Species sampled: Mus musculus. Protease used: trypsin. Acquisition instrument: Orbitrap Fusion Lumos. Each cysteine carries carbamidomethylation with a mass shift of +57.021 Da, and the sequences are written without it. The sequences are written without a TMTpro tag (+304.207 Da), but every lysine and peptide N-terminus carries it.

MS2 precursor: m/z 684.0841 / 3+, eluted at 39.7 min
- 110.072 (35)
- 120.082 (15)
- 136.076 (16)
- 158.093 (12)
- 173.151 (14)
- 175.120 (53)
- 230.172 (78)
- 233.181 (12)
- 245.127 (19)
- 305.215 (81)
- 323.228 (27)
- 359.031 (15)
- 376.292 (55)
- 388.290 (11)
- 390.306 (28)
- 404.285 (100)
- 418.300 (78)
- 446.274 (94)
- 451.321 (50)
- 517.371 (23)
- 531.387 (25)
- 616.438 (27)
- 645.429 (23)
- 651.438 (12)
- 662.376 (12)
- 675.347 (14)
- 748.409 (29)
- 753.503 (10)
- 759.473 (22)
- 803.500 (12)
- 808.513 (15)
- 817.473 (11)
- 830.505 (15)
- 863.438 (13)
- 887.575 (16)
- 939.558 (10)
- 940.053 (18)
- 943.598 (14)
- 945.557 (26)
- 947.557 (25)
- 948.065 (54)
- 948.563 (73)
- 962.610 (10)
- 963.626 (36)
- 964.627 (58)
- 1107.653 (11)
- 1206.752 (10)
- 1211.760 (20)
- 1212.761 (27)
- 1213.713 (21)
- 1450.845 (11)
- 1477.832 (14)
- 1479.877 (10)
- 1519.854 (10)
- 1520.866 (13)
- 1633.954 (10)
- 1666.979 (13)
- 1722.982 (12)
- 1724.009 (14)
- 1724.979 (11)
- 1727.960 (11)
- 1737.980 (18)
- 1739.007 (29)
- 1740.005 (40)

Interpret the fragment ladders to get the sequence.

The precursor ion (m/z 684.0841, charge 3+) has a neutral mass of 2049.230 Da.

y ladder from the C-terminus, baseline water + proton = 19.018:
y1 175.120: +156.102 = R
y 446.274: +271.154 = an unresolved gap
y 675.347: +229.073 = tentatively D + N, order unknown
y 1107.653: +432.306 = K(+304.21)
y 1519.854: +412.201 = an unresolved gap
From the last y ion to the intact peptide (MH+): 530.38 = maybe L/I + L/I, after taking off the terminal +304.21

b ions read from the N-terminal end; the starting point is a proton (1.007):
b1 418.300: +417.293 = L/I with the terminal +304.21
b2 531.387: +113.087 = L/I
b3 645.429: +114.042 = N
b4 759.473: +114.044 = N
b5 830.505: +71.032 = A
b6 943.598: +113.093 = L/I

These steps get as far as LLNNALK{229.073}{271.154}R, leaving the gaps open. Read L as L or I.

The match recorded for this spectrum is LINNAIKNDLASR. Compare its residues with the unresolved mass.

ND weighs 229.070, for the gap of 229.073.
LAS weighs 271.153, for the gap of 271.154.
Its calculated mass is 2049.219 Da, and the precursor gives 2049.230.

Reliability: very high, 99%
Labelled peaks: 446.27 (y4), 305.22 (intact tag), 418.30 (b1), 175.12 (y1), 390.31 (a1), 531.39 (b2), 645.43 (b3), 759.47 (b4), 245.13 (y2-NH3), 830.51 (b5), 675.35 (y6), 943.60 (b6), 1520.87 (y11 isotope), 158.09 (y1-NH3), 1107.65 (y7), 1519.85 (y11)